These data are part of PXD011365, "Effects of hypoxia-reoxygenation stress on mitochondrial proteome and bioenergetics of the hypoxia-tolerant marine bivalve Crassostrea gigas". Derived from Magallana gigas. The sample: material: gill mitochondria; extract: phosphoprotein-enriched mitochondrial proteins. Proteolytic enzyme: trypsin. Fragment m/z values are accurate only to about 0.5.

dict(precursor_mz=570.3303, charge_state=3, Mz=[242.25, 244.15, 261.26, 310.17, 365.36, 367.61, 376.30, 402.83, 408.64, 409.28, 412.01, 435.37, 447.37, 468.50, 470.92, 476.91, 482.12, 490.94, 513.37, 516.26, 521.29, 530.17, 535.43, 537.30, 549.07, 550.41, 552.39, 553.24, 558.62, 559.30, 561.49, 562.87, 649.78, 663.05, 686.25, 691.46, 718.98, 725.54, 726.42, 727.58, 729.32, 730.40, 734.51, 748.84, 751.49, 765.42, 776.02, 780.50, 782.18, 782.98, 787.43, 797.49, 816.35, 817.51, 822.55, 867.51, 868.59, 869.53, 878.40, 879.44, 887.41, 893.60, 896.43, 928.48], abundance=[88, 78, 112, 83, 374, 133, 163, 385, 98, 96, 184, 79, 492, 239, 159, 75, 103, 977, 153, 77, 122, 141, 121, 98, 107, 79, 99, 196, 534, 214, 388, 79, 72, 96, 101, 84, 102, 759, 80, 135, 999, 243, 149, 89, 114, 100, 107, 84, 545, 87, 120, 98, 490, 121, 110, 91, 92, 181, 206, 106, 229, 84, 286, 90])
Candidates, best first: {"KIPVVITAASPEDIQK": "99%"}
Formula: C77H133N19O24
Monoisotopic mass: 1707.9771 Da
Matched intensity: 48%
Bond coverage: 7 of 15
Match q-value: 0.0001
Neutral mass: 1707.969 Da
Residues the ladder does not order: K1-I2, P3-V5, I6-T7, P11-Q15
Annotation: b2 (242.25), y6^2 (365.36), b7^2 (376.30), b8-18^2 (402.83), b8^2 (412.01), y8-18^2 (435.37), b9^2 (447.37), b10^2 (490.94), y10^2 or b11-18^2 (530.17), b5 (537.30), y6 (729.32), y6 13C (730.40), y14^2 or b7-17 (734.51), b7 (751.49), b15^2 (782.18), y7 (816.35), y7 13C (817.51), b8 (822.55), y8 (887.41), b9 (893.60)